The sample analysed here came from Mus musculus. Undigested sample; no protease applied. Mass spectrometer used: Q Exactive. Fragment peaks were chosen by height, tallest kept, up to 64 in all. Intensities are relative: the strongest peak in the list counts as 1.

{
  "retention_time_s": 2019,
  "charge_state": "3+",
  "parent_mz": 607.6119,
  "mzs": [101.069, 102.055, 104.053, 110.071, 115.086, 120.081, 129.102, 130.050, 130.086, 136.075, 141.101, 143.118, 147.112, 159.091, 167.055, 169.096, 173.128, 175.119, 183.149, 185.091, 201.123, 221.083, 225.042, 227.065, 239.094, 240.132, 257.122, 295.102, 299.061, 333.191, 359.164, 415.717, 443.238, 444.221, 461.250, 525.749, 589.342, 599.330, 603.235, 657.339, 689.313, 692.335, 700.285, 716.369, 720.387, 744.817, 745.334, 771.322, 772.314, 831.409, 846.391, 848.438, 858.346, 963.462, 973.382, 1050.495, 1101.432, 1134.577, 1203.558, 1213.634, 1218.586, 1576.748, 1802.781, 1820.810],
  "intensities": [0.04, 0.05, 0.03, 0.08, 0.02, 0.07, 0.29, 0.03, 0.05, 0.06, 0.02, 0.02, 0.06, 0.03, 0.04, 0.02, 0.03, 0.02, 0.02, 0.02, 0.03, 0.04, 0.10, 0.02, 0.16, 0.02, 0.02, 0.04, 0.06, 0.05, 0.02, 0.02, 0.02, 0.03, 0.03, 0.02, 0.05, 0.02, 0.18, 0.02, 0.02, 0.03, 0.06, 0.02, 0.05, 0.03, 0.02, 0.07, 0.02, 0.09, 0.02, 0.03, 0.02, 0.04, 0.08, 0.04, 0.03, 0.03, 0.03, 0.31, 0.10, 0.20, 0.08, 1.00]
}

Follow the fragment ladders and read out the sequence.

Precursor m/z 607.6119 at 3+ works out to 1819.814 Da neutral mass.

y series | from C-terminus | start H2O + H+ (19.018):
y1 147.112: +128.094 = K
y2 333.191: +186.079 = W
y3 461.250: +128.059 = Q
y4 589.342: +128.092 = K
y5 720.387: +131.045 = M
y6 848.438: +128.051 = Q
y7 963.462: +115.024 = D
y8 1050.495: +87.033 = S
y10 1218.586: +168.091 = a gap that could be A + P
y? 1576.748: +358.162 = a gap, left open
End of the y ladder to MH+: 244.07 = a gap that could be D + E, or M(+15.99) + P

For the b series, read from the N-terminus and start from a proton (1.007):
b1 130.050: +129.043 = tentatively E
b? 603.235: +473.185 = a gap, left open
b? 700.285: +97.050 = P
b? 771.322: +71.037 = A
b? 858.346: +87.024 = S
b? 973.382: +115.036 = D
b? 1101.432: +128.050 = Q

Between the cleavages of b 130.050 and y 1576.748, by the precursor mass: 115.03 = D

So far the sequence reads <gap 129.043>D<gap 358.162>PASDQMKQWK, with masses in place of the unread parts.

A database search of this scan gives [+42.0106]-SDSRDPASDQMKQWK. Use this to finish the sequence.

The gap of 129.043 is [+42.0106]-S, calculated 129.043.
The gap of 358.162 is SRD, calculated 358.160.
Total: 1819.816 Da calculated, 1819.814 Da from the precursor.

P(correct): 99%
Ion assignments: precursor (1820.810), y(1)-H2O (129.102), y(13) (1576.748), b(5) (603.235), y(10) (1218.586), y(6)-NH3 (831.409), b(9) (973.382), b(7) (771.322), b(6) (700.285), y(1) (147.112), y(4) (589.342), y(1)-NH3 (130.086), y(5) (720.387), a(1) (102.055), y(2) (333.191), y(7) (963.462), imm Q (101.069), y(8) (1050.495), imm W (159.091), b(1) (130.050), y(3) (461.250), imm M (104.053), y(6) (848.438), y(3)-NH3 (444.221), b(13)(2+) (744.817), b(10) (1101.432), b(8) (858.346), y(8)(2+) (525.749), y(3)-H2O (443.238), DSR internal (359.164), b(2)-H2O (227.065), y(14)(2+) (846.391)